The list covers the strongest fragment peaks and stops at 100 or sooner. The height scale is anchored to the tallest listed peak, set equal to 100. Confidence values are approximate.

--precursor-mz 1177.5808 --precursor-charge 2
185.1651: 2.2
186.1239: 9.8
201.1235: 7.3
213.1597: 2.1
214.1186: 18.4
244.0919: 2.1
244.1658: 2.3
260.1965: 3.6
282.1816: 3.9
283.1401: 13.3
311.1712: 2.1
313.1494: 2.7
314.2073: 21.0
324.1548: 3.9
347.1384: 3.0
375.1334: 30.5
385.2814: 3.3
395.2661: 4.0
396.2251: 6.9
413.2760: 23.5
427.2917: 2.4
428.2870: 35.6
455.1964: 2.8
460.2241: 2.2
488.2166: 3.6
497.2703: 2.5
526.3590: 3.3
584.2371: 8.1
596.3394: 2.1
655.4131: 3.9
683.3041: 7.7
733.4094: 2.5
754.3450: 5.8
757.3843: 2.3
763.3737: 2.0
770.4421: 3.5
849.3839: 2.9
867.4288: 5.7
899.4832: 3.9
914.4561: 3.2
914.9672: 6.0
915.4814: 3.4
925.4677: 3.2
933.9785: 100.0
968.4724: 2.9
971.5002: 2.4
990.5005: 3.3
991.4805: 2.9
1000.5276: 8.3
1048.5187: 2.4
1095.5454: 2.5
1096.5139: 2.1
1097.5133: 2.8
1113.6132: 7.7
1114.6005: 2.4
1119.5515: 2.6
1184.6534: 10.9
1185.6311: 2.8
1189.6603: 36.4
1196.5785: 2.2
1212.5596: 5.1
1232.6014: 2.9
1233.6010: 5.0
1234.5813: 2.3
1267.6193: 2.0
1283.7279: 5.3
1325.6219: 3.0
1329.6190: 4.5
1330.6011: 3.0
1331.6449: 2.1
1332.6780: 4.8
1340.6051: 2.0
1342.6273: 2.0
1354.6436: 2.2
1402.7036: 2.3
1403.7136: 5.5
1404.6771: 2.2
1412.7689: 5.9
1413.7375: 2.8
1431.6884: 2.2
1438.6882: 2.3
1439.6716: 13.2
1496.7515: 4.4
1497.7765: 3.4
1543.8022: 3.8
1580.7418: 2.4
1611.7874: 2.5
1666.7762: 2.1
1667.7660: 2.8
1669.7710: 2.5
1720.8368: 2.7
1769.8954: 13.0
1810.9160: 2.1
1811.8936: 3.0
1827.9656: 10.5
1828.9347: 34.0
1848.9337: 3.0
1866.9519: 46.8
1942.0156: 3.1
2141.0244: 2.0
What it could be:
- N(deam)VC(cam)LPPEMEVALTEDQVPALK | 99%
PTMs: deamidation on N1 and carbamidomethylation on C3
Monoisotopic mass: 2353.1545 Da
Explained intensity: 50%
Protein match: Microtubule-associated protein 4 (MAP4, P27816)
Protein's organism: Homo sapiens
Order not fixed by the main ion series: N1-C3, P6-E7, Q16-V17, P18-A19, L20-K21
Ions assigned: 260.1965 is y2, 428.2870 is y4, 655.4131 is y6, 770.4421 is y7, 899.4832 is y8, 1000.5276 is y9, 1113.6132 is y10, 1184.6534 is y11, 1283.7279 is y12, 1412.7689 is y13, 1543.8022 is y14, 1769.8954 is y16, 1866.9519 is y17, 933.9785 is y17++, 375.1334 is b3, 488.2166 is b4, 1354.6436 is b12, 314.2073 is y3-NH3, 1848.9337 is y17-H2O, 925.4677 is y17-NH3++, 347.1384 is a3, 460.2241 is a4, 244.0919 is int. DQ, 282.1816 is int. PAL, 324.1548 is int. PPE, 396.2251 is int. QVPA, 455.1964 is int. PPEM, 584.2371 is int. PPEME, 683.3041 is int. PPEMEV

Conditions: The analysed material came from Homo sapiens. The sample: run type: fraction series; material: cell lysate tryptic digest; method: 2D SCX-RP UHPLC-MS/MS, long gradients; fraction: SCX 10 mM salt step. The sample was digested using trypsin. Tandem mass spectra were obtained by HCD.